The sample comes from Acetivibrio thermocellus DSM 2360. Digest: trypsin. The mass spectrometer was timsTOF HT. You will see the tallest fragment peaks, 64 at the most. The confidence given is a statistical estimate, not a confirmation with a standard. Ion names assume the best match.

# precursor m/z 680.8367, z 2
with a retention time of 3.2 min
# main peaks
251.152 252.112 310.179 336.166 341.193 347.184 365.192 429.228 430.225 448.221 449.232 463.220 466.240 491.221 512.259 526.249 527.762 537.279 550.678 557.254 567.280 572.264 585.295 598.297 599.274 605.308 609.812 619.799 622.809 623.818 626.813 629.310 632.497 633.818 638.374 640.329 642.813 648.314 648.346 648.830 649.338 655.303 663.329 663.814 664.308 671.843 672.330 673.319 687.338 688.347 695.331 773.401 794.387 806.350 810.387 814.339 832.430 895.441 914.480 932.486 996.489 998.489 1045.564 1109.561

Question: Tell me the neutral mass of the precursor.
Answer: With 1.00728 as the proton mass, (m/z − 1.00728) × 2 = 1359.659 Da.

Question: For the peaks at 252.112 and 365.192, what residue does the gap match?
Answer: The match is leucine or isoleucine (L/I): gap 113.080, residue mass 113.084.

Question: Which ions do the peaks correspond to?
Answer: 310.179 [y2 +YK]; 695.331 [y5 +M[+15.9949]TH]; 794.387 [y6 +V]; 895.441 [y7 +T]; 448.221 [y7²⁺]; 996.489 [y8 +T]; 1109.561 [y9 +I]; 623.818 [y10²⁺ +H]; 252.112 [b2 +NH]; 365.192 [b3 +I]; 466.240 [b4 +T]; 567.280 [b5 +T]; 526.249 [b9²⁺]; 429.228 [y3-H2O]; 932.486 [y8-CH4SO]; 1045.564 [y9-CH4SO]; 347.184 [b3-H2O]; 648.346 [b6-H2O]; 649.338 [b6-NH3]; 599.274 [b10-NH3²⁺]; 671.843 [prec-H2O²⁺]; 672.330 [prec-NH3²⁺]; 251.152 [internal-HI]

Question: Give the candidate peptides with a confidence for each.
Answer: NHITTVM[+15.9949]THYK
Est. probability: 98%